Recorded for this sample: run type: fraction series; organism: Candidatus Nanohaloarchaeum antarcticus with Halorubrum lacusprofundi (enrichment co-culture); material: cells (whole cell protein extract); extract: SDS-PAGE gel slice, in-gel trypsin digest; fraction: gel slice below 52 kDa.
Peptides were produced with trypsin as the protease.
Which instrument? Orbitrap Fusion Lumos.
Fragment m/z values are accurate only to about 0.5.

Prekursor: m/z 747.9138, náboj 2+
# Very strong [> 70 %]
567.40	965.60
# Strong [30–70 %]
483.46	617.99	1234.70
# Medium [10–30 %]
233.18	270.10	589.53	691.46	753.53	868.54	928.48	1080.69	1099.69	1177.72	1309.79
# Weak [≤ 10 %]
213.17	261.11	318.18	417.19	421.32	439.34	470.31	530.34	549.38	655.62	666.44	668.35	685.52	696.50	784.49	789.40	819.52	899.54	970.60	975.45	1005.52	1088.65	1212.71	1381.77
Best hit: IFGPDPDSVPPLLK
Match confidence: near certain, 99%
Other possibilities: none
Mods: none; Formula: C71H111N15O20; Monoisotopic mass: 1493.8130 Da; Explained intensity: 78%; Precursor neutral mass: 1493.813 Da; Order taken from the database: P11-K14
Ions assigned: 965.60 = y9 | 567.40 = y5 | 1234.70 = y12 | 617.99 = y12++ | 483.46 = y9++ | 1080.69 = y10 | 691.46 = y13++ | 589.53 = y11++ | 753.53 = y7 | 233.18 = a2 | 1177.72 = y11 | 928.48 = b9 | 868.54 = y8 | 261.11 = b2 | 530.34 = b5 | 666.44 = y6 | 470.31 = y4 | 549.38 = y5-H2O | 318.18 = b3 | 1381.77 = y13